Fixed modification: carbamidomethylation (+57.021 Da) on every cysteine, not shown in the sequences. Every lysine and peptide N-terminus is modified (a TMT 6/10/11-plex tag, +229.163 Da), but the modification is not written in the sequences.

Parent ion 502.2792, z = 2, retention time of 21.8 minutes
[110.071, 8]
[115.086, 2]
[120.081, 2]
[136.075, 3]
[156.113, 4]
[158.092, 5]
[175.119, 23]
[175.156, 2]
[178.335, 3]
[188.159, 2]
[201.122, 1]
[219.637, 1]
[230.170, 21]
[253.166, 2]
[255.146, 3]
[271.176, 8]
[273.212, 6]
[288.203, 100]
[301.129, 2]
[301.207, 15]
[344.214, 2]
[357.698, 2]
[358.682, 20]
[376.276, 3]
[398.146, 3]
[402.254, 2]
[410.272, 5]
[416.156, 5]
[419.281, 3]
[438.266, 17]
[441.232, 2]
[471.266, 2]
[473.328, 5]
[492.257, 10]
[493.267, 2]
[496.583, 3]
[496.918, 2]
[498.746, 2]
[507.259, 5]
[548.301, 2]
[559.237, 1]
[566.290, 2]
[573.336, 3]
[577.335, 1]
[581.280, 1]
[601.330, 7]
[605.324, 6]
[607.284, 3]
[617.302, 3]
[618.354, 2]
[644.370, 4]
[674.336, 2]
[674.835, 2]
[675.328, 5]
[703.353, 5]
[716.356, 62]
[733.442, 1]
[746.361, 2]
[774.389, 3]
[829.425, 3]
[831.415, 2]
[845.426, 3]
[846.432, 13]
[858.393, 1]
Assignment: AGGWDLR
Assignment confidence: weak
Fragment ions: 158.092 y1-NH3, 175.119 y1, 230.170 cleaved tag, 271.176 y2-NH3, 273.212 a1, 288.203 y2, 301.129 int(GGW), 301.207 b1, 416.156 int(GGWD), 573.336 a4, 601.330 b4, 703.353 y6, 716.356 b5

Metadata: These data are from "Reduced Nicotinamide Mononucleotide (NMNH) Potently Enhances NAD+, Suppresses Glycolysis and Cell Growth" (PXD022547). Sample species: Homo sapiens. Experimental condition: material: cultured cells. Digest: trypsin. MS2 spectra: HCD, acquired on Orbitrap Fusion Lumos.